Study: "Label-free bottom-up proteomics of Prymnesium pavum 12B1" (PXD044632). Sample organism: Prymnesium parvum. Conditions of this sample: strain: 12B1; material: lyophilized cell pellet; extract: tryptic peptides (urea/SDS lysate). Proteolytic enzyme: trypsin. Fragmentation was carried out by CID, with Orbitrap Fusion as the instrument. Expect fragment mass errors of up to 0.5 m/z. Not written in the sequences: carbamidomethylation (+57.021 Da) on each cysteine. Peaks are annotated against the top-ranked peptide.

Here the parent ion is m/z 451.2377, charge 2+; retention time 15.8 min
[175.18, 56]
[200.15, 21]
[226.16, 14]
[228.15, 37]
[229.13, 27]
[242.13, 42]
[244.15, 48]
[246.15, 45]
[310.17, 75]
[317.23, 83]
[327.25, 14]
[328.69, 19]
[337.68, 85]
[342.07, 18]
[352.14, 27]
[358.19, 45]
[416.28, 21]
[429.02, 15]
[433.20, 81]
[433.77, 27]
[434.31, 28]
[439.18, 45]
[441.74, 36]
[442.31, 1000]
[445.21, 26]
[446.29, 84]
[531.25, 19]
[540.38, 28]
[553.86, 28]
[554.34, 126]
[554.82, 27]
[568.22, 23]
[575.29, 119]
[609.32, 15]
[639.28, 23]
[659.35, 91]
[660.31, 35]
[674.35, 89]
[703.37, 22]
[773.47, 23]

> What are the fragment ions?
175.18  y1
200.15  a2
246.15  y2
310.17  b3-NH3
317.23  y3
327.25  b3
337.68  y6^2
439.18  b4-NH3
442.31  prec-H2O^2
446.29  y4
568.22  b5-NH3
575.29  y5
639.28  b6-NH3
674.35  y6
773.47  y7

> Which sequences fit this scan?
#1 QVVEEAAR (very high, 99%)

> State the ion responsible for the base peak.
Identity of m/z 442.31: prec-H2O^2 - the whole peptide after loss of water.

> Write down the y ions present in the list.
y1, y2, y3, y4, y5, y6 and y7.

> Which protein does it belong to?
1-deoxy-D-xylulose 5-phosphate reductoisomerase, apicoplastic (DXR, B2KJ88), residues 450 to 457; the same sequence is also encoded elsewhere (other genes: 1).